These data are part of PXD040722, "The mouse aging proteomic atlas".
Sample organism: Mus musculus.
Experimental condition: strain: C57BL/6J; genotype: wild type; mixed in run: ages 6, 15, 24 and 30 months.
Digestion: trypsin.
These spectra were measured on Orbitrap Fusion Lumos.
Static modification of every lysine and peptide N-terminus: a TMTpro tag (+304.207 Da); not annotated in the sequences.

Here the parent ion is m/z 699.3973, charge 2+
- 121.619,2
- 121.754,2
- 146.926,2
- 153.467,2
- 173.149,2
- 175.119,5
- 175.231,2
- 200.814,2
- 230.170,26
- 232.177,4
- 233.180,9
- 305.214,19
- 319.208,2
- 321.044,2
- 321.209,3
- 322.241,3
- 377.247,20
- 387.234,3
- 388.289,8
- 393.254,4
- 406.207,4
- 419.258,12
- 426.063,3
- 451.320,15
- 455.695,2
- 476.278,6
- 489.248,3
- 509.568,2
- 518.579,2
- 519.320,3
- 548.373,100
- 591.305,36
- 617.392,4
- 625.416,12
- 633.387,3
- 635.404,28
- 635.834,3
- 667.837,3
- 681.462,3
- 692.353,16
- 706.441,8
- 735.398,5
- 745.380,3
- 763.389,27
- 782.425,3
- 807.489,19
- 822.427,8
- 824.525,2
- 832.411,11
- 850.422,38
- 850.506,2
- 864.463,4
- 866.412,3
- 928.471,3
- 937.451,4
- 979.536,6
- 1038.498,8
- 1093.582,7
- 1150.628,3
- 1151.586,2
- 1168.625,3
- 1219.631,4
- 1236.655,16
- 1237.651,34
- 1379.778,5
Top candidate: NGDTASPK 0.99
Modified residues: only the fixed ones
Monoisotopic mass: 1396.7807 Da
Precursor mass error: -0.5 ppm
Backbone bonds with an ion: 7 of 7
Source protein: Protein disulfide-isomerase (P4hb, P09103)
Location: 109-116
Species: Mus musculus
Fragment annotation: 305.214 cleaved tag, 419.258 b1, 451.320 y1, 476.278 b2, 548.373 y2, 591.305 b3, 617.392 y3-H2O, 635.404 y3, 692.353 b4, 706.441 y4, 735.398 a5, 745.380 b5-H2O, 763.389 b5, 807.489 y5, 822.427 a6, 832.411 b6-H2O, 850.422 b6, 979.536 y7